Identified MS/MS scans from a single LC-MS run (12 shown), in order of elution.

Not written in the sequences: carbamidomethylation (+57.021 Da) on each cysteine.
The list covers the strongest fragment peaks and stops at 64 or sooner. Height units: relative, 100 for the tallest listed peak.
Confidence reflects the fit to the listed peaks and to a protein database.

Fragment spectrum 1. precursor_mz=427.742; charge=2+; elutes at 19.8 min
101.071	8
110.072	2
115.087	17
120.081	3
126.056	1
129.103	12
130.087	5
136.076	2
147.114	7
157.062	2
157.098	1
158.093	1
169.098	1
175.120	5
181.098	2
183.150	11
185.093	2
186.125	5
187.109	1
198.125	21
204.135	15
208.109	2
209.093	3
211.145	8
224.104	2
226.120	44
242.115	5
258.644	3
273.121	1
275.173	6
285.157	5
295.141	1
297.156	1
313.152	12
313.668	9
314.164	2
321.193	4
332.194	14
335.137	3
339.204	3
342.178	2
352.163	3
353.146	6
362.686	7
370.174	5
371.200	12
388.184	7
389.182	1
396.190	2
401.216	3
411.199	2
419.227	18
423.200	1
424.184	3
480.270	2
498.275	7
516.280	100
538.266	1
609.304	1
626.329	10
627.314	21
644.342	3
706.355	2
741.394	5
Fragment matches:
m/z 147.114: y1
m/z 204.135: y2
m/z 275.173: y3
m/z 332.194: y4
m/z 419.227: y5
m/z 516.280: y6
m/z 258.644: y6++
m/z 644.342: y7
m/z 741.394: y8
m/z 371.200: y8++
m/z 211.145: b2
m/z 339.204: b3
m/z 129.103: y1-H2O
m/z 130.087: y1-NH3
m/z 186.125: y2-H2O
m/z 187.109: y2-NH3
m/z 401.216: y5-H2O
m/z 498.275: y6-H2O
m/z 626.329: y7-H2O
m/z 627.314: y7-NH3
m/z 313.668: y7-H2O++
m/z 314.164: y7-NH3++
m/z 362.686: y8-NH3++
m/z 321.193: b3-H2O
m/z 183.150: a2
m/z 157.098: int(PS-CO)
m/z 185.093: int(PS)
m/z 198.125: int(PQ-CO)
m/z 224.104: int(PSG-H2O)
m/z 226.120: int(PQ)
m/z 242.115: int(PSG)
m/z 273.121: int(SGAG)
m/z 295.141: int(QPS-H2O)
m/z 313.152: int(QPS)
m/z 370.174: int(QPSG)
m/z 538.266: int(PQPSGA)
m/z 101.071: imm(Q)
Best hit: LPQPSGAGK
Estimated confidence: almost certain, 99%
Could also be: nothing close

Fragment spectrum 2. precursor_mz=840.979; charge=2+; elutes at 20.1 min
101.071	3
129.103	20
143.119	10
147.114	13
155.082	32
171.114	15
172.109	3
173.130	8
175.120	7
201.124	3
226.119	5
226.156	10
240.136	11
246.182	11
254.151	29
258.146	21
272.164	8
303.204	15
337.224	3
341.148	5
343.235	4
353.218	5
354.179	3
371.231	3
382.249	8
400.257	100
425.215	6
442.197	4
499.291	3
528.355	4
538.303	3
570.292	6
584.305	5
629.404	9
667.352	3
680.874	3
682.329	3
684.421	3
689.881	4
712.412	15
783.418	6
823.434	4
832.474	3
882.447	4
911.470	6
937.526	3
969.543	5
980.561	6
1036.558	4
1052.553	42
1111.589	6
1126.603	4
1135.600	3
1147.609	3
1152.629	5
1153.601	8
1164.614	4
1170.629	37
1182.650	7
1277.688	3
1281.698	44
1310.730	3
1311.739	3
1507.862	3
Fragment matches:
m/z 147.114: y1
m/z 246.182: y2
m/z 303.204: y3
m/z 400.257: y4
m/z 528.355: y5
m/z 629.404: y6
m/z 969.543: y9
m/z 1310.730: y12
m/z 171.114: b2
m/z 258.146: b3
m/z 371.231: b4
m/z 499.291: b5
m/z 712.412: b7
m/z 937.526: b9
m/z 1052.553: b10
m/z 1153.601: b11
m/z 1281.698: b12
m/z 689.881: b13++
m/z 129.103: y1-H2O
m/z 382.249: y4-H2O
m/z 240.136: b3-H2O
m/z 353.218: b4-H2O
m/z 538.303: b6-H2O
m/z 1135.600: b11-H2O
m/z 680.874: b13-H2O++
m/z 143.119: a2
m/z 343.235: a4
m/z 684.421: a7
m/z 155.082: int(PG)
m/z 173.130: int(SI-CO)
m/z 201.124: int(SI)
m/z 226.119: int(PQ)
m/z 226.156: int(KP)
m/z 254.151: int(PGV)
m/z 272.164: int(ASI)
m/z 341.148: int(PQD)
m/z 442.197: int(PQDT)
m/z 570.292: int(PQDTK)
m/z 101.071: imm(Q)
m/z 1311.739: y12 13C
Best hit: VASIQGRPQDTKPGVK
Estimated confidence: almost certain, 99%
Could also be: nothing close

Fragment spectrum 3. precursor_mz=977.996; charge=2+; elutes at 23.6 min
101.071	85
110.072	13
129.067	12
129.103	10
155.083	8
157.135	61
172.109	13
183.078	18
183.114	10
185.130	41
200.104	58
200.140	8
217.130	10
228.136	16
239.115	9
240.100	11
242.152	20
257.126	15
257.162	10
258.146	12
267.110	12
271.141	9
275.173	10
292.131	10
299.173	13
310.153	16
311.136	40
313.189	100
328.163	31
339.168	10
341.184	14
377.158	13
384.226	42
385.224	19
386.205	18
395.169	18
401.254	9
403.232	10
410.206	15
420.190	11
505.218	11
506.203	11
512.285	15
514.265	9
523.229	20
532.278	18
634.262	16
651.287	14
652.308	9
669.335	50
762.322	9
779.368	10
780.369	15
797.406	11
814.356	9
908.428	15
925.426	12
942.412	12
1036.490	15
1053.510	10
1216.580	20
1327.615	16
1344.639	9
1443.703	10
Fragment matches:
m/z 275.173: y2
m/z 403.232: y3
m/z 532.278: y4
m/z 669.335: y5
m/z 1053.510: y8
m/z 1216.580: y9
m/z 1344.639: y10
m/z 1443.703: y11
m/z 185.130: b2
m/z 313.189: b3
m/z 384.226: b4
m/z 512.285: b5
m/z 129.103: y1-H2O
m/z 257.162: y2-H2O
m/z 258.146: y2-NH3
m/z 385.224: y3-H2O
m/z 386.205: y3-NH3
m/z 514.265: y4-H2O
m/z 652.308: y5-NH3
m/z 780.369: y6-NH3
m/z 908.428: y7-NH3
m/z 1036.490: y8-NH3
m/z 1327.615: y10-NH3
m/z 157.135: a2
m/z 172.109: int(QA-CO)
m/z 200.104: int(QA)
m/z 200.140: int(QV-CO)
m/z 228.136: int(QV)
m/z 239.115: int(HE-CO)
m/z 242.152: int(LQ)
m/z 257.126: int(QQ)
m/z 267.110: int(HE)
m/z 292.131: int(QY)
m/z 299.173: int(AQV)
m/z 328.163: int(QAQ)
m/z 377.158: int(QHE-H2O)
m/z 395.169: int(QHE)
m/z 420.190: int(QYQ)
m/z 523.229: int(QQHE)
m/z 101.071: imm(Q)
m/z 110.072: imm(H)
Best hit: ALQAQVQYQQQHEQQK
Estimated confidence: almost certain, 99%
Could also be: nothing close

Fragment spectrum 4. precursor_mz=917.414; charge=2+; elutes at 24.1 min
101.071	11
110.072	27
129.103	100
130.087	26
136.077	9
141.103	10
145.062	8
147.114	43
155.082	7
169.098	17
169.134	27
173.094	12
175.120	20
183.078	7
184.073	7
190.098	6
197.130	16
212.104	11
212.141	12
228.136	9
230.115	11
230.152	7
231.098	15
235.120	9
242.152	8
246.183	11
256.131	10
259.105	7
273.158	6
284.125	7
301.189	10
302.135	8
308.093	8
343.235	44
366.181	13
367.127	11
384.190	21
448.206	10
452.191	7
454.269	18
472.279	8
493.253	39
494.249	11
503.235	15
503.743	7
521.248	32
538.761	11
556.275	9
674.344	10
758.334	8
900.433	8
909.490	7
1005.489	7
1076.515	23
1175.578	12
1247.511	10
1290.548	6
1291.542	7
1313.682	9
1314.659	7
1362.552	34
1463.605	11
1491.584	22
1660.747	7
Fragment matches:
m/z 147.114: y1
m/z 246.183: y2
m/z 343.235: y3
m/z 472.279: y4
m/z 145.062: b2
m/z 259.105: b4
m/z 1247.511: b13
m/z 1362.552: b14
m/z 1491.584: b15
m/z 129.103: y1-H2O
m/z 130.087: y1-NH3
m/z 454.269: y4-H2O
m/z 184.073: b3-H2O
Best hit: GSGGSSGDELREDDEPVK
Estimated confidence: highly likely, 90%
Could also be: nothing close

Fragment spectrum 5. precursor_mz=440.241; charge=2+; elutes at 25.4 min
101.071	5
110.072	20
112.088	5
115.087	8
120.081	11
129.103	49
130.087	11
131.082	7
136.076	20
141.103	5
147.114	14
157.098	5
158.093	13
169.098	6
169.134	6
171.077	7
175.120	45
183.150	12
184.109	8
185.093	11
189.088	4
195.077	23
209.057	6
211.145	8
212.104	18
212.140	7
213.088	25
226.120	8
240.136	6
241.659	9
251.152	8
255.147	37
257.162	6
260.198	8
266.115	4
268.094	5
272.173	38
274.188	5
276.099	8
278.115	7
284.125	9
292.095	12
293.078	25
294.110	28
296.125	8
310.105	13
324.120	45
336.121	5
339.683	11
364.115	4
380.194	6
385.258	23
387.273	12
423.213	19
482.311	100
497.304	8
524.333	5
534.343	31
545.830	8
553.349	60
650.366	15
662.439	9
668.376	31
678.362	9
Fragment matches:
m/z 175.120: y1
m/z 650.366: y5
m/z 158.093: y1-NH3
m/z 212.104: b3-H2O
m/z 131.082: a2
m/z 112.088: imm(R-NH3)
m/z 120.081: imm(F)
Best hit: TGANFTLR
Estimated confidence: highly likely, 90%
Could also be: nothing close

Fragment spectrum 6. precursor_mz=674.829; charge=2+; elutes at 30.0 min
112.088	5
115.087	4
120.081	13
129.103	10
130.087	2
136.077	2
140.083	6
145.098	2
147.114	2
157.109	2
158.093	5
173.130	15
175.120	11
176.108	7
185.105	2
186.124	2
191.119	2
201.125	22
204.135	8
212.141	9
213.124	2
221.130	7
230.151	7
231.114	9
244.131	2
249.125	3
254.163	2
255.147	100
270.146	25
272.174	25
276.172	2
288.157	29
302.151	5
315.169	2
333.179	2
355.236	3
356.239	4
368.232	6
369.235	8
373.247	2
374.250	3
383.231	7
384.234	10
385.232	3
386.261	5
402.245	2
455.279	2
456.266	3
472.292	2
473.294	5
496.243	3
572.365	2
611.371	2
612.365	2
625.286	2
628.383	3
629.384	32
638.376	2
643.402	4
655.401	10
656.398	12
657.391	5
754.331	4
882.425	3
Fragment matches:
m/z 147.114: y1
m/z 204.135: y2
m/z 333.179: y3
m/z 496.243: y4
m/z 625.286: y5
m/z 754.331: y6
m/z 882.425: y7
m/z 249.125: b2
m/z 129.103: y1-H2O
m/z 130.087: y1-NH3
m/z 186.124: y2-H2O
m/z 315.169: y3-H2O
m/z 231.114: b2-H2O
m/z 302.151: b3-H2O
m/z 221.130: a2
m/z 120.081: imm(F)
m/z 136.077: imm(Y)
Best hit: FTAFKEEYEGK
Estimated confidence: highly likely, 90%
Could also be: nothing close

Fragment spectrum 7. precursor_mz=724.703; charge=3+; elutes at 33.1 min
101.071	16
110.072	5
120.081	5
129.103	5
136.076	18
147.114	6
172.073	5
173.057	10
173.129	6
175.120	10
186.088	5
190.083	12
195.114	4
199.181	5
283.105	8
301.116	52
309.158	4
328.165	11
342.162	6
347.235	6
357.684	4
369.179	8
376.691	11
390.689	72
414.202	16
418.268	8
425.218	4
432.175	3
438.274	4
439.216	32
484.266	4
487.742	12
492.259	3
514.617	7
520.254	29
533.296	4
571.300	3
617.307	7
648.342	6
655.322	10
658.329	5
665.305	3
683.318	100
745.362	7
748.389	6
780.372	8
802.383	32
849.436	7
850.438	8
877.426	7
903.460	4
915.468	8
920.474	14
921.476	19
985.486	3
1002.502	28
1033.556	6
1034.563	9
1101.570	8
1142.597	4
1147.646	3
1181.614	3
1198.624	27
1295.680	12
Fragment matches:
m/z 175.120: y1
m/z 484.266: y4
m/z 571.300: y5
m/z 658.329: y6
m/z 745.362: y7
m/z 802.383: y8
m/z 915.468: y9
m/z 1002.502: y10
m/z 1101.570: y11
m/z 1198.624: y12
m/z 1295.680: y13
m/z 648.342: y13++
m/z 520.254: b4
m/z 683.318: b5
m/z 342.162: b5++
m/z 780.372: b6
m/z 390.689: b6++
m/z 877.426: b7
m/z 439.216: b7++
m/z 487.742: b8++
m/z 665.305: b5-H2O
m/z 492.259: a4
m/z 655.322: a5
m/z 195.114: int(PP)
m/z 110.072: imm(H)
m/z 120.081: imm(F)
m/z 136.076: imm(Y)
Best hit: SRFEYPPPPVSLGSSSHTAR
Estimated confidence: almost certain, 99%
Could also be: nothing close
Probable co-eluting peptide: DGQLIATGSADASIK (2+), giving y1 147.114, b2 173.057, b3 301.116, b4 414.202, y4 418.268, y5 533.296, y8 748.389, y9 849.436, y10 920.474, y11 1033.556

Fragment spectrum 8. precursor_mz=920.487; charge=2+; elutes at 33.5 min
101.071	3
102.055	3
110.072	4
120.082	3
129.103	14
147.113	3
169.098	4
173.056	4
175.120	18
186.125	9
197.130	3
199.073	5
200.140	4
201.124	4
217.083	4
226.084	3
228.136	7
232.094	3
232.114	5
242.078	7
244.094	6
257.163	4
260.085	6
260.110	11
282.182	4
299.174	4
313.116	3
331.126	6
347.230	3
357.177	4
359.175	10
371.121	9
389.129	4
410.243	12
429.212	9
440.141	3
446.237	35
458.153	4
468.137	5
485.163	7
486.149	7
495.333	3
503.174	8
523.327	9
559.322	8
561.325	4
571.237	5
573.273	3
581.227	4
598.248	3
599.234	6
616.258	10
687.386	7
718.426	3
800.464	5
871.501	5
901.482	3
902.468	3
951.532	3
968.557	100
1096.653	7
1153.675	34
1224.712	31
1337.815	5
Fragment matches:
m/z 175.120: y1
m/z 446.237: y4
m/z 559.322: y5
m/z 687.386: y6
m/z 800.464: y7
m/z 871.501: y8
m/z 968.557: y9
m/z 1096.653: y10
m/z 1153.675: y11
m/z 1224.712: y12
m/z 173.056: b2
m/z 260.085: b3
m/z 389.129: b4
m/z 503.174: b5
m/z 616.258: b6
m/z 429.212: y4-NH3
m/z 951.532: y9-NH3
m/z 242.078: b3-H2O
m/z 371.121: b4-H2O
m/z 485.163: b5-H2O
m/z 486.149: b5-NH3
m/z 598.248: b6-H2O
m/z 599.234: b6-NH3
m/z 232.094: a3
m/z 169.098: int(PA)
m/z 186.125: int(GK)
m/z 199.073: int(SE-H2O)
m/z 200.140: int(NL-CO)
m/z 217.083: int(SE)
m/z 226.084: int(EN-H2O)
m/z 228.136: int(NL)
m/z 244.094: int(EN)
m/z 257.163: int(AGK)
m/z 282.182: int(PAL)
m/z 299.174: int(NLA)
m/z 313.116: int(SEN-H2O)
m/z 331.126: int(SEN)
m/z 357.177: int(ENL)
m/z 410.243: int(PALQ)
m/z 523.327: int(PALQI)
m/z 101.071: imm(Q)
m/z 102.055: imm(E)
Best hit: DGSENLAGKPALQIPSSR
Estimated confidence: almost certain, 99%
Could also be: nothing close

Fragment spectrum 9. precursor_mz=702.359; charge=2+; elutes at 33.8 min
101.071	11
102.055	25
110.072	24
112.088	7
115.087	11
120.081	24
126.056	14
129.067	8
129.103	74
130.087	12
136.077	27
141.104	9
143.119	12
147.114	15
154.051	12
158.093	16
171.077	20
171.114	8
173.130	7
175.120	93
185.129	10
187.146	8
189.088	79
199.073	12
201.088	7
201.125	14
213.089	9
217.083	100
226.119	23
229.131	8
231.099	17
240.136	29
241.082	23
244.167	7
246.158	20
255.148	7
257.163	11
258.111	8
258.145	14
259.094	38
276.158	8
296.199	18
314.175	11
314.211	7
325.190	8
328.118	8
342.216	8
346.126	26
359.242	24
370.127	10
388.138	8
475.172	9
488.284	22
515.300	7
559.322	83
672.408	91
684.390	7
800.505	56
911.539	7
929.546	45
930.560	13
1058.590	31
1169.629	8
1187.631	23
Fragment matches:
m/z 175.120: y1
m/z 246.158: y2
m/z 359.242: y3
m/z 488.284: y4
m/z 559.322: y5
m/z 672.408: y6
m/z 800.505: y7
m/z 929.546: y8
m/z 1058.590: y9
m/z 1187.631: y10
m/z 217.083: b2
m/z 346.126: b3
m/z 475.172: b4
m/z 158.093: y1-NH3
m/z 229.131: y2-NH3
m/z 342.216: y3-NH3
m/z 911.539: y8-H2O
m/z 1169.629: y10-H2O
m/z 199.073: b2-H2O
m/z 328.118: b3-H2O
m/z 189.088: a2
m/z 185.129: int(LA)
m/z 201.088: int(AE)
m/z 231.099: int(EE-CO)
m/z 240.136: int(EK-H2O)
m/z 241.082: int(EE-H2O)
m/z 258.145: int(EK)
m/z 259.094: int(EE)
m/z 314.175: int(LAE)
m/z 370.127: int(EEE-H2O)
m/z 388.138: int(EEE)
m/z 102.055: imm(E)
m/z 112.088: imm(R-NH3)
Best hit: SEEEEKLAELAR
Estimated confidence: almost certain, 99%
Could also be: nothing close

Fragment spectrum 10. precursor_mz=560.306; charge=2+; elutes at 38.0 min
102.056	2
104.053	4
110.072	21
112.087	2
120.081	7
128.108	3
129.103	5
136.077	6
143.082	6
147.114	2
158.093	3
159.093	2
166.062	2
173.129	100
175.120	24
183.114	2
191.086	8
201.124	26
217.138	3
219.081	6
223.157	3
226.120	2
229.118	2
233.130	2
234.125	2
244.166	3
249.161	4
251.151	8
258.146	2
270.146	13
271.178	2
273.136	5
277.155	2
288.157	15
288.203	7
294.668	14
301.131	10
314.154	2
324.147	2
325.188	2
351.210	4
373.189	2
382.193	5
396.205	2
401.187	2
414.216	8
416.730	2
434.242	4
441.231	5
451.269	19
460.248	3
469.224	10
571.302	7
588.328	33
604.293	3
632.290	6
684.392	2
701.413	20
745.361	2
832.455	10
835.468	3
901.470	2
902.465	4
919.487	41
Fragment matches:
m/z 175.120: y1
m/z 288.203: y2
m/z 451.269: y3
m/z 588.328: y4
m/z 294.668: y4++
m/z 701.413: y5
m/z 351.210: y5++
m/z 832.455: y6
m/z 416.730: y6++
m/z 919.487: y7
m/z 460.248: y7++
m/z 201.124: b2
m/z 288.157: b3
m/z 158.093: y1-NH3
m/z 271.178: y2-NH3
m/z 434.242: y3-NH3
m/z 571.302: y4-NH3
m/z 684.392: y5-NH3
m/z 901.470: y7-H2O
m/z 902.465: y7-NH3
m/z 183.114: b2-H2O
m/z 270.146: b3-H2O
m/z 401.187: b4-H2O
m/z 173.129: a2
m/z 191.086: int(SM-CO)
m/z 219.081: int(SM)
m/z 223.157: int(LH-CO)
m/z 249.161: int(YI-CO)
m/z 251.151: int(LH)
m/z 273.136: int(HY-CO)
m/z 277.155: int(YI)
m/z 301.131: int(HY)
m/z 382.193: int(MLH)
m/z 414.216: int(LHY)
m/z 469.224: int(SMLH)
m/z 104.053: imm(M)
m/z 110.072: imm(H)
m/z 112.087: imm(R-NH3)
m/z 136.077: imm(Y)
Best hit: SLSMLHYIR
Estimated confidence: almost certain, 99%
Could also be: nothing close

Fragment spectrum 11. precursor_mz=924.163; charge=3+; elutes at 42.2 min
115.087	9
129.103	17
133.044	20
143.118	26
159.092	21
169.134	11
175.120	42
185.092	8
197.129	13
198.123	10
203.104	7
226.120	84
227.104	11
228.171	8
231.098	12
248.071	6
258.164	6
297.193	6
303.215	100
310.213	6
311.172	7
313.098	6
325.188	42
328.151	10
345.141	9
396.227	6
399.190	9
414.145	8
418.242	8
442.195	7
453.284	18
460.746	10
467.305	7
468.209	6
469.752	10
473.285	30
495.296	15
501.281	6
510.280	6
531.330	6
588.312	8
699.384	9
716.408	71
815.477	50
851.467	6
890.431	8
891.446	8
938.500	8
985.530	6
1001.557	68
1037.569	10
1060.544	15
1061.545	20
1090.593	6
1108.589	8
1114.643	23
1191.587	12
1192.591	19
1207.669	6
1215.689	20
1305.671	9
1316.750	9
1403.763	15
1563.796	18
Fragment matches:
m/z 175.120: y1
m/z 303.215: y2
m/z 418.242: y3
m/z 531.330: y4
m/z 716.408: y6
m/z 815.477: y7
m/z 1001.557: y8
m/z 501.281: y8++
m/z 1114.643: y9
m/z 1215.689: y10
m/z 1316.750: y11
m/z 1403.763: y12
m/z 1563.796: y13
m/z 396.227: b4
m/z 495.296: b5
m/z 1207.669: b12
m/z 699.384: y6-NH3
m/z 1090.593: b11-H2O
m/z 143.118: a2
m/z 185.092: int(TT-H2O)
m/z 198.123: int(PQ-CO)
m/z 203.104: int(TT)
m/z 226.120: int(PQ)
m/z 227.104: int(PE)
m/z 228.171: int(VK)
m/z 231.098: int(ET)
m/z 248.071: int(CS)
m/z 325.188: int(PQV)
m/z 328.151: int(PET)
m/z 399.190: int(PETA)
m/z 453.284: int(PQVK)
m/z 133.044: imm(C(cam))
m/z 159.092: imm(W)
Best hit: GLPQVKPETASVCSTTLWVGQLDKR
Estimated confidence: almost certain, 99%
Could also be: nothing close

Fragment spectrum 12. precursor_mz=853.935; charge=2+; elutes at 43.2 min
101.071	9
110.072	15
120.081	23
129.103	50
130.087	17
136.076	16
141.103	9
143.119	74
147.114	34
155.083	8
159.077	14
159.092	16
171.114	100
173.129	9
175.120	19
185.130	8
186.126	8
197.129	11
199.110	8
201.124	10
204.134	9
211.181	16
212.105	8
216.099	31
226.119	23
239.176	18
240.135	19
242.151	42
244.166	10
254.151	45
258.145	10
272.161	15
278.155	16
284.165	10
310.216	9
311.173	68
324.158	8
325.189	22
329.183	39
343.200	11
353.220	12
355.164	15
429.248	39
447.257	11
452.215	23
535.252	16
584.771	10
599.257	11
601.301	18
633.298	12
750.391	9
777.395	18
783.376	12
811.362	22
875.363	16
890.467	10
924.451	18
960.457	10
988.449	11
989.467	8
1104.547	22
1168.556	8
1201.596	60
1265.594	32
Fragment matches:
m/z 147.114: y1
m/z 278.155: y2
m/z 584.771: y9++
m/z 1265.594: y10
m/z 633.298: y10++
m/z 171.114: b2
m/z 242.151: b3
m/z 329.183: b4
m/z 129.103: y1-H2O
m/z 130.087: y1-NH3
m/z 750.391: y6-CH4SO
m/z 1104.547: y9-CH4SO
m/z 1201.596: y10-CH4SO
m/z 601.301: y10-CH4SO++
m/z 311.173: b4-H2O
m/z 143.119: a2
m/z 240.135: int(VAS-H2O)
m/z 254.151: int(ASL-H2O)
m/z 258.145: int(VAS)
m/z 272.161: int(ASL)
m/z 324.158: int(PPE)
m/z 355.164: int(PEQ)
m/z 452.215: int(PPEQ)
m/z 101.071: imm(Q)
m/z 120.081: imm(F)
Best hit: AVASLPPEQM(ox)FELMK
Estimated confidence: almost certain, 98%
Could also be: nothing close

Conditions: Sample species: Homo sapiens. The study examines how the splicing factor SFPQ supports EMCV replication, including its relocation to the cytoplasm and interaction with ribosomal proteins. Endogenous SFPQ was immunoprecipitated from nuclear and cytoplasmic fractions of HEK293T cells, and interacting proteins were identified by mass spectrometry. Sample details: strain: HEK293T; material: cytoplasmic fraction; extract: anti-SFPQ immunoprecipitation. The protease here was trypsin. MS/MS on LTQ Orbitrap Elite, fragmentation by HCD.